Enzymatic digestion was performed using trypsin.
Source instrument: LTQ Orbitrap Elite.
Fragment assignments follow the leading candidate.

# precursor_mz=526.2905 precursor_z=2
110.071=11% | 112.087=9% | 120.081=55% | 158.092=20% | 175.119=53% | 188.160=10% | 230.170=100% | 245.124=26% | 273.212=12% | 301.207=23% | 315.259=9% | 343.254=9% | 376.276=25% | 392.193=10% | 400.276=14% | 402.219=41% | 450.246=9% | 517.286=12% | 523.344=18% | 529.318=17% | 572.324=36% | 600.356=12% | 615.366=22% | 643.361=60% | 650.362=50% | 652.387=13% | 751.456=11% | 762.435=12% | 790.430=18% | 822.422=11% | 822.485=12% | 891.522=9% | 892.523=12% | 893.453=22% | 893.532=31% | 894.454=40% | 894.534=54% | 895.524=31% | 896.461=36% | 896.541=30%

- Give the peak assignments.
  y1 +R 175.119, y6 650.362, b2 +[+229.1629]-GD 402.219, b4 +LG 572.324, b5 +A 643.361, b6 +F 790.430, y1-NH3 158.092, y2-NH3 245.124, y3-NH3 392.193, a5 615.366, a6 762.435, parent-H2O++ 517.286, immonium R-NH3 112.087, immonium F 120.081, cleaved tag 230.170

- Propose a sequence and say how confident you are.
  [+229.1629]-GDLGAFSR
Conf.: almost certain, 99%

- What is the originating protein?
  Peptidyl-prolyl cis-trans isomerase (Pin1, B0BNL2), residues 122 to 129.

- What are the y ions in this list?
  y1 and y6.